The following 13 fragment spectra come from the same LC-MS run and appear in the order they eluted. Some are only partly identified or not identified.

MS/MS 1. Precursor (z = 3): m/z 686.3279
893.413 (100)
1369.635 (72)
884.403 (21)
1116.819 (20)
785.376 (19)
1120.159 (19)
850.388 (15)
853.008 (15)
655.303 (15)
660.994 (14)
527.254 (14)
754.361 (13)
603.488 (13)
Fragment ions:
* 655.303 = y5+
* 754.361 = y6+ +V
* 527.254 = y9++ +GNK
* 1369.635 = y13+
* 785.376 = y15++ +SL
* 893.413 = y17++ +SE
* 884.403 = y17-H2O++
Possible identities:
1. TAVSESLGSGDGNKVESYEK | 90%

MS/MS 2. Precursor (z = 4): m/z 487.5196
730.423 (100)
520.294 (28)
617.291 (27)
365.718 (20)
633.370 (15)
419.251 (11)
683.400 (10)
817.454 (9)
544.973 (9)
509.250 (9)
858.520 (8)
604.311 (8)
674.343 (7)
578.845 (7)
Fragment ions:
* 520.294 = y4+
* 633.370 = y5+ +L
* 730.423 = y6+ +P
* 365.718 = y6++
* 858.520 = y7+ +K
* 578.845 = y10++ +LGQ
* 544.973 = y15+++
Possible identities:
1. TNVGNPHALGQKPLTFPR | 90%

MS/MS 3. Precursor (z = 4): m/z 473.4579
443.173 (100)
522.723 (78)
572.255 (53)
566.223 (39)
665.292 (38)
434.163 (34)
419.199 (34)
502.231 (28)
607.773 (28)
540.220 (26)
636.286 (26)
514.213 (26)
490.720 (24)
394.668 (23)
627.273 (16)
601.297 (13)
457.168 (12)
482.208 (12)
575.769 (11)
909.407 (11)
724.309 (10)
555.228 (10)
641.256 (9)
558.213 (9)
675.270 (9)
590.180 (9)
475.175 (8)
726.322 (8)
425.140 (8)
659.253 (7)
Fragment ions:
* 590.180 = y4+
* 394.668 = y6++ +VV
* 522.723 = y9++ +AAN
* 572.255 = y10++ +V
* 607.773 = y11++ +A
* 475.175 = b5+
* 425.140 = y3-H2O+
* 443.173 = y7-NH3++
* 490.720 = y9-CH4SO++
* 514.213 = y9-NH3++
* 457.168 = b5-H2O+
* 558.213 = b6-H2O+
* 659.253 = b7-H2O+
Possible identities:
1. GTNSDTTAVAANVVM[Oxidation]DER + an aluminium ion in place of three protons (+23.958 Da) (site open) | 40%

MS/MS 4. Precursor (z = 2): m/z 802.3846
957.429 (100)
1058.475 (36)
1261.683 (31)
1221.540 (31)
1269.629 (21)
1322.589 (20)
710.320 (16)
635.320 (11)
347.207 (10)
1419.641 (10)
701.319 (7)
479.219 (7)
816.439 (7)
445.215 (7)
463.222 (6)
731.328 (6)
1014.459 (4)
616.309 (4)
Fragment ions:
* 347.207 = y3+ +ATR
* 616.309 = y6+ +PGD
* 731.328 = y7+ +S[Formyl]
* 957.429 = y9+ +PE
* 479.219 = y9++
* 1058.475 = y10+ +T
* 1221.540 = y11+ +Y
* 1322.589 = y12+ +T
* 1419.641 = y13+ +P
* 710.320 = y13++
* 701.319 = y13-H2O++
* 463.222 = PTYT internal
Possible identities:
1. ALPTYTPES[Formyl]PGDATR | 90%

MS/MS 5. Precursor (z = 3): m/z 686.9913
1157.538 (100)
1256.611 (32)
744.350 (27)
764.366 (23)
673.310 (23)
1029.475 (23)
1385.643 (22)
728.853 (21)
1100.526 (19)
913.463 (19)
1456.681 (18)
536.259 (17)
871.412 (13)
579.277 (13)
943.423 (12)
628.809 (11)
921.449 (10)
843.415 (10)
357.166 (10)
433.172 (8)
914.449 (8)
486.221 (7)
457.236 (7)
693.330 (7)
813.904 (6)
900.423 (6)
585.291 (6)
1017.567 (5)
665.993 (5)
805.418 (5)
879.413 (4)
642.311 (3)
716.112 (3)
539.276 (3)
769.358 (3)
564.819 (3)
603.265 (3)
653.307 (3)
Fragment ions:
* 536.259 = y5+
* 673.310 = y6+ +H
* 744.350 = y7+ +A
* 843.415 = y8+ +V
* 914.449 = y9+ +A
* 1029.475 = y10+ +D
* 1100.526 = y11+ +A
* 1157.538 = y12+ +G
* 579.277 = y12++
* 1256.611 = y13+ +V
* 628.809 = y13++
* 1385.643 = y14+ +E
* 693.330 = y14++
* 1456.681 = y15+ +A
* 728.853 = y15++
* 764.366 = y16++ +A
* 813.904 = y17++ +V
* 871.412 = y18++ +D
* 433.172 = b4+
Possible identities:
1. AM[Oxidation]VDVAAEVGADAVAHGC[Propionamide]TGK | 70%

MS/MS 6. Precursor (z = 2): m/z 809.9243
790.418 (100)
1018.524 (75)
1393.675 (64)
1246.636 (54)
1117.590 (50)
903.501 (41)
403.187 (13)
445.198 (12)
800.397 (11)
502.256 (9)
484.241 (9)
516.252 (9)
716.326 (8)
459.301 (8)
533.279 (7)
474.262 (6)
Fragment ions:
* 459.301 = y4+
* 790.418 = y7+ +P[Oxidation]AM[Oxidation]
* 903.501 = y8+ +L
* 1018.524 = y9+ +D
* 1117.590 = y10+ +V
* 1246.636 = y11+ +E
* 502.256 = b5+
* 484.241 = b5-H2O+
* 403.187 = SSVE internal
* 516.252 = P[Oxidation]AM[Oxidation]LA internal
Possible identities:
1. VSSVEVDLP[Oxidation]AM[Oxidation]LAQK | 40%

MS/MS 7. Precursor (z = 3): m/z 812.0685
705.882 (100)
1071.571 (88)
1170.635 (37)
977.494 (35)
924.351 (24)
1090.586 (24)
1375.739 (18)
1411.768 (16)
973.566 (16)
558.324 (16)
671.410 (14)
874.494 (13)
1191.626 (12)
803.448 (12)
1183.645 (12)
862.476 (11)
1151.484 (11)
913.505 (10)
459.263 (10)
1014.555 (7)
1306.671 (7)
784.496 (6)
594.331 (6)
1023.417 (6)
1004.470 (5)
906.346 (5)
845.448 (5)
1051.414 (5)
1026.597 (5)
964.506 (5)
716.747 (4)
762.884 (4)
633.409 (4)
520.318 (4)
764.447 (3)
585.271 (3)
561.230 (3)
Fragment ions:
* 459.263 = y4+
* 558.324 = y5+ +V
* 671.410 = y6+ +L
* 784.496 = y7+ +L
* 1014.555 = y9+ +DD
* 1071.571 = y10+ +G
* 1170.635 = y11+ +V
* 1411.768 = y13+ +QI
* 924.351 = b8+
* 1023.417 = b9+ +V
* 1151.484 = b10+ +Q
* 977.494 = y18-H2O++
* 906.346 = b8-H2O+
Possible identities:
1. MTTEC[Carbamidomethyl]GTE[Methyl]VQIVGDDLLVTNPK | 20%
2. MTTE[Methyl]C[Carbamidomethyl]GTEVQIVGDDLLVTNPK | 20%

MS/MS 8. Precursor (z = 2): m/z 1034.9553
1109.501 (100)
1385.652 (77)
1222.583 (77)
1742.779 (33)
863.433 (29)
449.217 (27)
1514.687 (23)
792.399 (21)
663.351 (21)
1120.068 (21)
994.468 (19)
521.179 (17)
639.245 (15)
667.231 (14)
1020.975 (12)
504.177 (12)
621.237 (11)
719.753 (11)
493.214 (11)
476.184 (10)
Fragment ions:
* 449.217 = y3+ +C[Propionamide]QK
* 663.351 = y5+ +TL
* 792.399 = y6+ +E
* 863.433 = y7+ +A
* 994.468 = y8+ +M
* 1109.501 = y9+ +D
* 1222.583 = y10+ +I
* 1385.652 = y11+ +Y
* 1514.687 = y12+ +E
* 1742.779 = y15+ +GGN
* 667.231 = b6-NH3+
Possible identities:
1. YYGGNEYIDMAETLC[Propionamide]QK | 75%

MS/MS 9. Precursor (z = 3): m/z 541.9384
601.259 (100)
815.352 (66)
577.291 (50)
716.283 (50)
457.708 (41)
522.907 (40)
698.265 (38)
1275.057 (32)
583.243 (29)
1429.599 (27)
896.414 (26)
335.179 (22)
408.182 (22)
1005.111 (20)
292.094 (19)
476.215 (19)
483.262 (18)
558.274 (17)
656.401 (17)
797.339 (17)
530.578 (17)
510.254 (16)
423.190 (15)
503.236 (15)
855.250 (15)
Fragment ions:
* 601.259 = y5+
* 716.283 = y6+ +D
* 815.352 = y7+ +V
* 408.182 = y7++
* 457.708 = y8++ +V
* 583.243 = y5-H2O+
* 698.265 = y6-H2O+
* 797.339 = y7-H2O+
* 896.414 = y8-H2O+
Possible identities:
1. NPNLASLVVDPDFAK with an aluminium ion in place of three protons (+23.958 Da) (unlocalised) | 40%

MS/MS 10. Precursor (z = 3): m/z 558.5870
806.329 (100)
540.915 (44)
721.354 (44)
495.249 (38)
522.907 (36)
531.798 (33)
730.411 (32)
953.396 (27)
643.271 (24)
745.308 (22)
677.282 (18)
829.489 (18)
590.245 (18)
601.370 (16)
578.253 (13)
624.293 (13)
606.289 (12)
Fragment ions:
* 495.249 = y4+
* 624.293 = y5+ +E
* 721.354 = y6+ +P
* 590.245 = y10++
* 806.329 = b7+
* 953.396 = b8+ +F
* 606.289 = y5-H2O+
Possible identities:
1. FYAISAEFPEFSNK and an aluminium ion in place of three protons (+23.958 Da), position not fixed by the fragments | 40%

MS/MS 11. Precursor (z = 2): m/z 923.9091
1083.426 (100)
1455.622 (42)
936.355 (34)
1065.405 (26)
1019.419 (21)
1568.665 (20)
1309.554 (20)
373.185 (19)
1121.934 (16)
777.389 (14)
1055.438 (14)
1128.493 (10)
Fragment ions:
* 936.355 = b8+
* 1083.426 = b9+ +F
* 1455.622 = b12+ +PQF
* 1568.665 = b13+ +I
* 1019.419 = b9-CH4SO+
* 1065.405 = b9-H2O+
* 373.185 = FPQ internal
Possible identities:
1. ETGHSNM[Oxidation]YFPQFIPY | 75%
2. ETGH[Oxidation]SNMYFPQFIPY | 10%

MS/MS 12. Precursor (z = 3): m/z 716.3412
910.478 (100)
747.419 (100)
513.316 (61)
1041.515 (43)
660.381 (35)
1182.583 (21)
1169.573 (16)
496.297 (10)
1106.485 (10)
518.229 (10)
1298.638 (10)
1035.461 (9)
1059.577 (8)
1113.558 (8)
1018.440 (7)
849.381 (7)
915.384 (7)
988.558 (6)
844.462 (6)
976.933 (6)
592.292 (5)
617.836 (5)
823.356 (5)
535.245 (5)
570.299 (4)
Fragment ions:
* 513.316 = y4+
* 660.381 = y5+ +F
* 747.419 = y6+ +S
* 910.478 = y7+ +Y
* 1041.515 = y8+ +M
* 1169.573 = y10+ +GA
* 1298.638 = y11+ +E
* 849.381 = b7+
* 1035.461 = b9+ +EG
* 1106.485 = b10+ +A
* 496.297 = y4-NH3+
* 1018.440 = b9-NH3+
Possible identities:
1. NVVC[Propionamide]NFTEGAMYSFPQIR | 35%

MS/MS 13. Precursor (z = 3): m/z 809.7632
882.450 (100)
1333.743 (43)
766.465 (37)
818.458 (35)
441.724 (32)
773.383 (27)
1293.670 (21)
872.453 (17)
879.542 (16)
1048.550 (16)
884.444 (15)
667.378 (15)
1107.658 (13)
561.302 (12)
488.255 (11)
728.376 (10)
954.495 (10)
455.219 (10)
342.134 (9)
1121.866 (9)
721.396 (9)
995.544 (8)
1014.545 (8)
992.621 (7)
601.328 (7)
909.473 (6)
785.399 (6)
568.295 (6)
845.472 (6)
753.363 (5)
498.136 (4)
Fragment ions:
* 728.376 = y6+
* 785.399 = y7+ +G
* 882.450 = y8+ +P
* 441.724 = y8++
* 995.544 = y9+ +I
* 561.302 = b5+
* 1048.550 = b10+
Possible identities:
1. FLSNVPGVYAIGDVIPGPM[Dioxidation]LAHK | 35%

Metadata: The sample was sourced from Arabidopsis thaliana. The peptides result from digestion with trypsin. The measurements were made on Q Exactive.